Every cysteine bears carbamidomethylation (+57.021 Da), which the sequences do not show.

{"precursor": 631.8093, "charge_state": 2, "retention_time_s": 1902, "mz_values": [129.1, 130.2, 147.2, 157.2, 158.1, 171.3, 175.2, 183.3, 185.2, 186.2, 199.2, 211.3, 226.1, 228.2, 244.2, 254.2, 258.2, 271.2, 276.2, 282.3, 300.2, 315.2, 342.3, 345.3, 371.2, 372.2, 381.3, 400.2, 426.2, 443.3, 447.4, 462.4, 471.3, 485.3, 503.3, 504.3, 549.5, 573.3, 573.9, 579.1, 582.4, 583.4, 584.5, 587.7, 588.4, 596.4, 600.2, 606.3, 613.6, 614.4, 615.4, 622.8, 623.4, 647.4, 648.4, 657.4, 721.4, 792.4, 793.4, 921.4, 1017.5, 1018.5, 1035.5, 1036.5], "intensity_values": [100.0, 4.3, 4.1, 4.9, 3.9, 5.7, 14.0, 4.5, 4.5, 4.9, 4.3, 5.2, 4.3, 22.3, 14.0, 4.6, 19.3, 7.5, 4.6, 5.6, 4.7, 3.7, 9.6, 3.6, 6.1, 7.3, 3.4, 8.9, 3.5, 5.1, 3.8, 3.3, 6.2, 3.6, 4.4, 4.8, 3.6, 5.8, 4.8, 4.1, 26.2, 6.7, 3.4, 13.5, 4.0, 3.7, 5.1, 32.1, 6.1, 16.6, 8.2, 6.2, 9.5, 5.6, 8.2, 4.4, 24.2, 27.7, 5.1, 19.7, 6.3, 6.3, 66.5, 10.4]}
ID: VKNEADGSWTR
Estimated probability: 99%
Formula: C53H83N17O19 | Monoisotopic mass: 1261.6051 Da | Matched intensity: 49% | Cleavages seen: 10 of 10 | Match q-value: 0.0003 | Taxon: Salmonella phage | Observed mass: 1261.604 Da | Stretches of unproven order: none
Peak annotations:
  157.2 y1-H2O
  175.2 y1
  211.3 b2-NH3
  228.2 b2
  258.2 y2-H2O
  276.2 y2
  342.3 b3
  443.3 a4
  462.4 y3
  471.3 b4
  549.5 y4
  582.4 y10²⁺
  588.4 y5-H2O
  606.3 y5
  657.4 b6
  721.4 y6
  792.4 y7
  793.4 y7 iso1
  921.4 y8
  1017.5 y9-H2O
  1035.5 y9
  1036.5 y9 iso1

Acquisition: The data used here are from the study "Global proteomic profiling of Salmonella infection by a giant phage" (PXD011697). The sample was obtained from Salmonella phage SPN3US. Sample conditions: material: cells; medium: M9CA medium with glucose. The digest was prepared with trypsin. Spectra were acquired on Orbitrap Fusion Lumos. Low-resolution MS/MS; allow 0.5 m/z on fragment masses.